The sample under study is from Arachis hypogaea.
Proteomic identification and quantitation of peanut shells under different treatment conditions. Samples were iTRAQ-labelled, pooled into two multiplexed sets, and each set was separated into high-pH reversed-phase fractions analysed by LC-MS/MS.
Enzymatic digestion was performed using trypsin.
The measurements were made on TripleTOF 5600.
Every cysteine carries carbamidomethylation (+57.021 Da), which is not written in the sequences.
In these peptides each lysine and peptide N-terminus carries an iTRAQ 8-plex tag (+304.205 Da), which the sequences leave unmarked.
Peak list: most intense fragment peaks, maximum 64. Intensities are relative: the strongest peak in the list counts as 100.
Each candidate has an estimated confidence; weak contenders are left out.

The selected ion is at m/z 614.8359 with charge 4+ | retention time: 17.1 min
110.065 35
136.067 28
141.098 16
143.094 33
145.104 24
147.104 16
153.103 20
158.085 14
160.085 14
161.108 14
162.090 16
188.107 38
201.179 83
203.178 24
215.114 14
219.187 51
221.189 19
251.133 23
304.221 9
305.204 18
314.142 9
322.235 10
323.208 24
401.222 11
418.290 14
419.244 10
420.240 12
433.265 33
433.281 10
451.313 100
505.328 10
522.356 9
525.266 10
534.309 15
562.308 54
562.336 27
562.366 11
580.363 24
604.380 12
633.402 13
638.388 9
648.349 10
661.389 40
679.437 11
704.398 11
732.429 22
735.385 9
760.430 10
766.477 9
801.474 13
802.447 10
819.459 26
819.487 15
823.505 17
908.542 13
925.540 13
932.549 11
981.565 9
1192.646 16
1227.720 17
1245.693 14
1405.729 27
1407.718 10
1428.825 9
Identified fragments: 451.313 y1 +K | 580.363 y2 +E | 679.437 y3 +V | 766.477 y4 +S | 823.505 y5 +G | 433.265 b1 +Q | 562.308 b2 +E | 661.389 b3 +V | 732.429 b4 +A | 819.459 b5 +S | 932.549 b6 +L | 1245.693 b9 +QNA | 562.366 y2-H2O | 802.447 b5-NH3 | 534.309 a2 | 633.402 a3
Best match: QEVASLQNATSAEGSVEK (0.99)
Bond coverage: 12 of 17 | Measured neutral mass: 2455.314 Da